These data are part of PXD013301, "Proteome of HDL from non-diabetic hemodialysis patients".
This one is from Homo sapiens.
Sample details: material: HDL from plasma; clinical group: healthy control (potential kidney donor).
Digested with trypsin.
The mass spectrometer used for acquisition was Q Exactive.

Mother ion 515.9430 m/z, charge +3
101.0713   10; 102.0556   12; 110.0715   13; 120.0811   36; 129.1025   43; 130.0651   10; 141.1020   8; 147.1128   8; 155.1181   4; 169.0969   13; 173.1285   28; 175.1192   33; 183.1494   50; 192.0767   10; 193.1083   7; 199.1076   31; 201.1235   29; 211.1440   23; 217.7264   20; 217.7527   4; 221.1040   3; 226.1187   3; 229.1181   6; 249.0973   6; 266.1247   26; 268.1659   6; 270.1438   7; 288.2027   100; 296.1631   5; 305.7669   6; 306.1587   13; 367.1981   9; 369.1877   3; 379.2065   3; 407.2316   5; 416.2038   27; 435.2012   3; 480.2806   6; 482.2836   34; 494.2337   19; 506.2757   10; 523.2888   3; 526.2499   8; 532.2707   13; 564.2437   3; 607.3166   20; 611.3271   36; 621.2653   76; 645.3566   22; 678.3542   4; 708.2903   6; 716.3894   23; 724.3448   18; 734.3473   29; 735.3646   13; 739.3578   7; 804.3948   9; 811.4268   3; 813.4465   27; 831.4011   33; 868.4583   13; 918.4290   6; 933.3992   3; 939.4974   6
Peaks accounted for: 175.1192 y1 +R, 288.2027 y2 +L, 482.2836 y4 +GH, 611.3271 y5 +E, 811.4268 y7 +SL, 868.4583 y8 +G, 939.4974 y9 +A, 266.1247 b2 +[+57.0215]-AH, 379.2065 b3 +L, 494.2337 b4 +D, 607.3166 b5 +I, 678.3542 b6 +A, 735.3646 b7 +G, 804.3948 b8-18, 101.0713 a1, 102.0556 imm. E, 110.0715 imm. H
Top hit: [+57.0215]-AHLDIAGSLEGHLR (50%); or AH[+57.0215]LDIAGSLEGHLR (25%); or another sequence or form (25%)
Too few site-determining ions to place the modification firmly.